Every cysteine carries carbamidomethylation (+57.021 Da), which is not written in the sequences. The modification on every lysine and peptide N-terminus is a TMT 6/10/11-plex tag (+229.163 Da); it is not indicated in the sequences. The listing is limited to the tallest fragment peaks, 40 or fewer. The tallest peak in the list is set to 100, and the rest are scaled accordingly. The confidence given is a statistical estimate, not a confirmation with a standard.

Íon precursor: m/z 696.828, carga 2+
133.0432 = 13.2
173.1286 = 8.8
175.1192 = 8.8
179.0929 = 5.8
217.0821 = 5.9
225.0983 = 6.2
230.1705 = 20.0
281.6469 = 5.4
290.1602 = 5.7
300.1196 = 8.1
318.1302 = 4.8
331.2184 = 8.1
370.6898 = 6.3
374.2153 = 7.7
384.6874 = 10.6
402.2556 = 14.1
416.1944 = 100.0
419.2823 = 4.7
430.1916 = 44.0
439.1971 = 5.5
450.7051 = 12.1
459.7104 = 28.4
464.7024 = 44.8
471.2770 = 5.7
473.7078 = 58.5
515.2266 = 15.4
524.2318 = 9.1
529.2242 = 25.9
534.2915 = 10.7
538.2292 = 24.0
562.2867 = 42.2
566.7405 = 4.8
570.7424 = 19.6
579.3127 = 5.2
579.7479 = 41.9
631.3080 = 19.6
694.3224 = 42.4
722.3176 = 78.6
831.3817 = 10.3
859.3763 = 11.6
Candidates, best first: {"TACCHSETVV": 0.99}
Formula: C53[13C]4H94N15[15N]O20S2
Theoretical neutral mass: 1391.6376 Da
Explained peaks:
133.0432 = 13.2 "imm. C(cam)"
173.1286 = 8.8 "unassigned"
175.1192 = 8.8 "unassigned"
179.0929 = 5.8 "unassigned"
217.0821 = 5.9 "SE internal"
225.0983 = 6.2 "HS internal"
230.1705 = 20.0 "cleaved tag"
281.6469 = 5.4 "unassigned"
290.1602 = 5.7 "unassigned"
300.1196 = 8.1 "SET-18 internal"
318.1302 = 4.8 "SET internal"
331.2184 = 8.1 "b1"
370.6898 = 6.3 "unassigned"
374.2153 = 7.7 "unassigned"
384.6874 = 10.6 "unassigned"
402.2556 = 14.1 "b2"
416.1944 = 100.0 "unassigned"
419.2823 = 4.7 "unassigned"
430.1916 = 44.0 "b5^2"
439.1971 = 5.5 "unassigned"
450.7051 = 12.1 "unassigned"
459.7104 = 28.4 "unassigned"
464.7024 = 44.8 "b6-18^2"
471.2770 = 5.7 "unassigned"
473.7078 = 58.5 "b6^2"
515.2266 = 15.4 "unassigned"
524.2318 = 9.1 "unassigned"
529.2242 = 25.9 "b7-18^2"
534.2915 = 10.7 "a3"
538.2292 = 24.0 "b7^2"
562.2867 = 42.2 "b3"
566.7405 = 4.8 "unassigned"
570.7424 = 19.6 "unassigned"
579.3127 = 5.2 "unassigned"
579.7479 = 41.9 "b8-18^2"
631.3080 = 19.6 "unassigned"
694.3224 = 42.4 "a4"
722.3176 = 78.6 "b4"
831.3817 = 10.3 "a5"
859.3763 = 11.6 "b5"

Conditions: This one is from Mus musculus. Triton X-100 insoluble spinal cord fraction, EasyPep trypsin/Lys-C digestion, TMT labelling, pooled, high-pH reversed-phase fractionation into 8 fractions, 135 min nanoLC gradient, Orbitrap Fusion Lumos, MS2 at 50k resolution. Recorded for this sample: material: spinal cord, Triton X-100 insoluble fraction; extract: 0.5% Triton X-100 insoluble fraction. Protease used: trypsin. Instrument: Orbitrap Fusion Lumos.